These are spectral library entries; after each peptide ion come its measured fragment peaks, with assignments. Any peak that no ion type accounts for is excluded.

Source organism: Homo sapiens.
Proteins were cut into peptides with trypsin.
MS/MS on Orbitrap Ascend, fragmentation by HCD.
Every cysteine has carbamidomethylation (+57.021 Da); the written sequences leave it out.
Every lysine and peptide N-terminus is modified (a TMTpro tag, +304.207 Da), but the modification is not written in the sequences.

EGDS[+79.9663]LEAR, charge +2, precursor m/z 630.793
m/z 158.092; I 2; ion y1-17
m/z 175.119; I 7; ion y1
m/z 229.129; I 2; ion y2-17
m/z 246.156; I 16; ion y2
m/z 375.198; I 2; ion y3
m/z 434.257; I 3; ion b1
m/z 488.282; I 3; ion y4
m/z 557.303; I 5; ion y5-98
m/z 581.804; I 100; ion prec-98^2+
m/z 606.305; I 4; ion b3
m/z 621.787; I 1; ion prec-18^2+
m/z 675.326; I 4; ion b4-98
m/z 729.351; I 4; ion y7-98
m/z 788.410; I 3; ion b5-98
m/z 917.452; I 10; ion b6-98
m/z 988.492; I 2; ion b7-98
m/z 1015.431; I 1; ion b6
Certainty: confident

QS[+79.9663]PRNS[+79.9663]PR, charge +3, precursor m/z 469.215
m/z 157.108; I 1; ion y1-18
m/z 158.092; I 2; ion y1-17
m/z 175.119; I 19; ion y1
m/z 254.161; I 6; ion y2-18
m/z 255.145; I 5; ion y2-17
m/z 272.171; I 100; ion y2
m/z 305.213; I 2; ion intact tag
m/z 354.698; I 40; ion y6-98^2+
m/z 378.228; I 6; ion b4-98^2+
m/z 403.687; I 13; ion y6^2+
m/z 427.217; I 2; ion b4^2+
m/z 433.272; I 4; ion b1
m/z 435.250; I 4; ion b5-98^2+
m/z 436.556; I 18; ion prec-98^3+
m/z 455.236; I 6; ion y4-98
m/z 484.238; I 1; ion b5^2+
m/z 502.294; I 42; ion b2-98
m/z 518.747; I 12; ion b6-98^2+
m/z 535.201; I 2; ion y4-18
m/z 553.212; I 1; ion y4
Certainty: confident

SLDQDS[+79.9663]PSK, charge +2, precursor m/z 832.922
m/z 305.214; I 6; ion intact tag
m/z 392.246; I 8; ion b1
m/z 451.319; I 9; ion y1
m/z 477.335; I 2; ion a2
m/z 505.330; I 4; ion b2
m/z 538.351; I 3; ion y2
m/z 617.393; I 1; ion y3-18
m/z 620.357; I 20; ion b3
m/z 635.404; I 36; ion y3
m/z 704.426; I 9; ion y4-98
m/z 748.415; I 6; ion b4
m/z 783.933; I 100; ion prec-98^2+
m/z 784.388; I 1; ion y4-18
m/z 802.401; I 3; ion y4
m/z 819.452; I 5; ion y5-98
m/z 823.917; I 6; ion prec-18^2+
m/z 845.432; I 2; ion b5-18
m/z 863.442; I 20; ion b5
m/z 932.463; I 30; ion b6-98
m/z 947.510; I 5; ion y6-98
m/z 1028.460; I 2; ion y6-17
m/z 1062.537; I 4; ion y7-98
m/z 1116.547; I 2; ion b8-98
m/z 1175.626; I 3; ion y8-98
m/z 1196.513; I 2; ion b8-18
Certainty: confident

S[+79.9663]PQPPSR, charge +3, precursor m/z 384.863
m/z 158.092; I 4; ion y1-17
m/z 175.119; I 21; ion y1
m/z 228.632; I 12; ion y4^2+
m/z 245.124; I 4; ion y2-17
m/z 262.151; I 4; ion y2
m/z 305.214; I 4; ion intact tag
m/z 341.193; I 3; ion y3-18
m/z 342.177; I 12; ion y3-17
m/z 359.203; I 34; ion y3
m/z 438.245; I 8; ion y4-18
m/z 439.229; I 10; ion y4-17
m/z 456.256; I 100; ion y4
m/z 567.288; I 19; ion y5-17
m/z 599.347; I 5; ion b3-98
Certainty: confident